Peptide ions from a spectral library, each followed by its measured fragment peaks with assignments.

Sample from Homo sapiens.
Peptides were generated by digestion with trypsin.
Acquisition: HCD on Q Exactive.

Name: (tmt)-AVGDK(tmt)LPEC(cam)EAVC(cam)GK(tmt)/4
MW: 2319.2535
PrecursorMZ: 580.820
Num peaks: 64
133.0429 11 Imm-C(cam)
136.0755 3
143.1176 3
175.1186 3
199.1077 4 internal-PE-CO
227.1024 10 internal-PE
230.1700 41 tag ion
237.1675 3
244.1291 3
248.1804 9
260.1594 7
273.2114 4 a_1
282.6703 5
288.1618 3
288.6540 3 y_3-NH3++
290.0800 7 internal-EC(cam)
296.1239 8
297.1674 13 y_3++
301.2070 9 b_1
340.1747 4
361.1169 3 internal-C(cam)EA
376.2754 29 y_1
387.1328 6 internal-PEC(cam)
400.2746 6 b_2
425.1661 3
432.2931 3
433.2968 56 y_2
454.2608 3
464.7923 4
465.2940 42 b_5++
473.3283 13
475.3425 3
482.2561 3
507.3389 3
507.8387 36
516.1760 7 internal-PEC(cam)E
521.3347 8
521.8361 100 b_6++
548.3179 4
572.3240 20 b_4
593.3274 82 y_3
600.8682 3
620.8868 12
634.3822 3
634.8834 37 b_8++
643.3956 3 internal-GDK(tmt)L
669.3948 15
692.3950 19 y_4
700.9014 11
702.3621 3
714.8986 19 b_9++
722.0770 4
733.9148 6
763.4313 4 y_5
765.4224 20
775.4487 3
778.9198 5
779.4198 44 b_10++
792.8774 11
800.9418 8
814.9387 23 b_11++
888.5466 3
986.5167 3
1042.6674 4 b_6
Assignment confidence: 99%

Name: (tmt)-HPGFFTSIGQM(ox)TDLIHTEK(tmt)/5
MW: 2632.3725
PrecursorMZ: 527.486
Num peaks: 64
120.0809 84 Imm-F
136.0757 8
155.0814 11 internal-PG
159.0917 28
171.0761 14
173.1287 13
175.1188 12
176.1596 8
213.0869 13
217.1335 9
220.6567 9
230.1700 100 tag ion
248.1806 21
252.0977 8
261.1552 32 b_3++
270.1083 11
294.1893 14
320.6914 30
323.7156 8
334.6893 38 b_4++
339.2348 18 a_1
343.2542 33
363.2103 30 y_4-H2O++
366.2236 15
367.2290 100 b_1
372.2154 25 y_4++
376.2754 55 y_1
386.2594 8
394.2263 9
408.2243 16 b_5++
449.7424 22 b_6-H2O++
484.2527 18
488.2456 8
490.3183 26
493.2573 15 b_7-H2O++
503.2661 40
505.3179 41 y_2
517.8160 9
521.3031 26 b_3
542.8124 14 y_7++
575.3294 12
584.3309 14 y_8-H2O++
585.3561 31
587.3702 44
602.3323 13
606.3660 66 y_3
621.8680 15
634.8546 11
637.3865 8
640.3771 8 a_4
668.3712 25 b_4
688.3618 30
718.3861 8
721.4209 10
725.4136 16 y_4-H2O
727.8976 13
733.4283 9
734.4381 16
743.4254 36 y_4
801.4513 13
815.4402 9 b_5
856.5079 8 y_5
903.4999 8
985.5075 9 b_7-H2O
Assignment confidence: 90%

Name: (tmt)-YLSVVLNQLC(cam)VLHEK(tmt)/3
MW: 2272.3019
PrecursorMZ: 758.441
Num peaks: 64
120.0810 5
132.0768 5
133.0430 6 Imm-C(cam)
136.0756 3 Imm-Y
185.1647 3
223.1556 3 internal-LH-CO
226.0823 4
228.1344 10 internal-LN
230.1701 42 tag ion
232.1110 6 internal-C(cam)V-CO
239.1138 3 internal-HE-CO
243.1086 12 internal-NQ
248.1806 8
251.1502 5 internal-LH
260.1061 3 internal-C(cam)V
267.1082 5 internal-HE
274.1216 4 internal-LC(cam)
282.1812 4
294.1452 3
311.1711 4
321.6920 27 y_3++
327.2030 3 internal-VLN
339.1670 6
356.1924 10 internal-LNQ
365.2389 7 a_1
373.1902 4 internal-LC(cam)V
376.2755 50 y_1
378.2342 4 y_4++
393.2336 16 b_1
396.2465 8
452.7891 8
478.3224 4 a_2
487.2617 3
487.3073 9 y_2-H2O
504.3170 4
505.3181 61 y_2
507.7837 4 y_6++
509.8118 3
573.8391 17
575.3382 9 b_3-H2O
593.3497 34 b_3
630.3809 5
641.3735 3
642.3772 67 y_3
664.4246 8 a_4
674.4073 16 b_4-H2O
691.4188 3
692.4179 77 b_4
754.4579 3
755.4609 39 y_4
763.4897 5 a_5
790.4858 4
791.4868 100 b_5
854.5289 16 y_5
904.5701 44 b_6
1014.5599 25 y_6
1018.6124 19 b_7
1035.6349 5
1127.6423 8 y_7
1146.6732 12 b_8
1255.7026 3 y_8
1259.7593 6 b_9
1328.7761 3
1482.8331 3 y_10
Assignment confidence: 99%